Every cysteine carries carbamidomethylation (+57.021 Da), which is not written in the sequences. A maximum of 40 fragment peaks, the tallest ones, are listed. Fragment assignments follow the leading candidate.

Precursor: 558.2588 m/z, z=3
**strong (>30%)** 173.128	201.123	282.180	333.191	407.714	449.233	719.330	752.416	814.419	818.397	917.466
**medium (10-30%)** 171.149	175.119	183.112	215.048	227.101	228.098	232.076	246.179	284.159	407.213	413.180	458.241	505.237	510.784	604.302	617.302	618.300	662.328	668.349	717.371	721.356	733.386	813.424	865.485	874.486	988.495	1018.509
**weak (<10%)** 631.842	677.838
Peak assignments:
| m/z | ion |
|---|---|
| 175.12 | y1 |
| 752.42 | y7 |
| 677.84 | y13++ |
| 721.36 | y14++ |
| 232.08 | b2 |
Assignment: ACSSAEDSLGAQALHR [fairly confident, 90%]
Mods: only the fixed ones
Formula: C66H109N23O26S
Error: -5.3 ppm
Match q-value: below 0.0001
Neutral mass: 1671.755 Da

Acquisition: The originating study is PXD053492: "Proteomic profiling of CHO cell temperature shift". Sample origin: Cricetulus griseus. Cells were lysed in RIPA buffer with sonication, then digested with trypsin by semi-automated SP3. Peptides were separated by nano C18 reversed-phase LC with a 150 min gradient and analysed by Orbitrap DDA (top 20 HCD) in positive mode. The sample: strain: CHO-K1 (monoclonal antibody producing); material: cells; medium: SFM-II; treatment: temperature shift to 31 °C. Proteins were cut into peptides with trypsin. Data were collected with HCD fragmentation on Orbitrap Eclipse.